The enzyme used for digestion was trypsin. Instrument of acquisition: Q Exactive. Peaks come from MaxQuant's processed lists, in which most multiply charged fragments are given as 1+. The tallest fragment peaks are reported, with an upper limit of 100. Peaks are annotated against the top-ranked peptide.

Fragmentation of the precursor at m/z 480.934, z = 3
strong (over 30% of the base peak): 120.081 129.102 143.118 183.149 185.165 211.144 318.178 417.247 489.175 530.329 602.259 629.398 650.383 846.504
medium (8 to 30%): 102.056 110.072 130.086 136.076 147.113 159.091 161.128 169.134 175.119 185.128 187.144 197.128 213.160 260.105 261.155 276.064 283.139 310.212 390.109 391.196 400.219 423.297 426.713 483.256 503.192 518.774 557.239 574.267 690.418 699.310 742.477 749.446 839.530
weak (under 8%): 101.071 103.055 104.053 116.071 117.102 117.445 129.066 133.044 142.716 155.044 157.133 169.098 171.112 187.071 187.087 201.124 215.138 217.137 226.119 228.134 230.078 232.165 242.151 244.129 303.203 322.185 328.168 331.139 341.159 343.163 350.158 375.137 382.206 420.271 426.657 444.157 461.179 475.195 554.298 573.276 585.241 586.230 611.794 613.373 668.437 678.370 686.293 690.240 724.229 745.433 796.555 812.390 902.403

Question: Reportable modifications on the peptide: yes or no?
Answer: Yes. Modification entry: carbamidomethylation on C2.

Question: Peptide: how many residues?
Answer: 13 amino acid residues.

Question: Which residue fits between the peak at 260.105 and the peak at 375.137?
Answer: The spacing comes out at 115.032. That corresponds to aspartate (D), residue mass 115.027.

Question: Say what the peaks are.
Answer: y1-H2O 129.102, y1-NH3 130.086, immonium C(cam) 133.044, y1 147.113, y2-NH3 244.129, b2 260.105, y2 261.155, int(PIV) 310.212, y3 318.178, int(DNI) 343.163, b3 375.137, int(C[Carbamidomethyl]DN) 390.109, y4-NH3 400.219, y4 417.247, y8²⁺ 420.271, int(IPIV) 423.297, a4 461.179, b4 489.175, int(C[Carbamidomethyl]DNI) 503.192, y5 530.329, a5 574.267, b5-NH3 585.241, b5 602.259, y6 629.398, b6 699.310, y7 742.477, b7 812.390, y8 839.530

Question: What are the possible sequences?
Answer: VC[Carbamidomethyl]DNIPIVLVGNK
Probability correct: 99%
Competing matches: n/a